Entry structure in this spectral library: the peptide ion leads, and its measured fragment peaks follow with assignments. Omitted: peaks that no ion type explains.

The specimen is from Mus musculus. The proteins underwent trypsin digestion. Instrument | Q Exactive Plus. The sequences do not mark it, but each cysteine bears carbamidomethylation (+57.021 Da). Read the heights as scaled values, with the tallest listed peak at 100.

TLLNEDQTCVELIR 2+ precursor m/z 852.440
175.12	59	y1
187.14	79	a2
197.13	41	b2-H2O
215.14	100	b2
530.33	37	y4
789.43	35	y6
890.48	33	y7
1018.54	41	y8
1133.55	36	y9
1262.60	49	y10
1376.65	49	y11
Conf.: 90%

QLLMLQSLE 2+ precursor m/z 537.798
84.04	12	Imm-E-H2O
86.10	100	Imm-L/I
101.07	8	a1
102.06	7	Imm-E
104.05	2	Imm-M
130.05	7	y1-H2O
148.06	33	y1
173.13	12	internal-SL-CO
201.12	11	internal-SL
214.15	2	a2
242.15	9	b2
261.14	7	y2
311.17	6	internal-LQS-H2O
329.18	2	internal-LQS
338.21	2	b3-NH3
355.23	11	b3
373.19	4	internal-MLQ
469.25	6	b4-NH3
486.27	12	b4
599.36	4	b5
796.43	6	b7-H2O
Conf.: 99%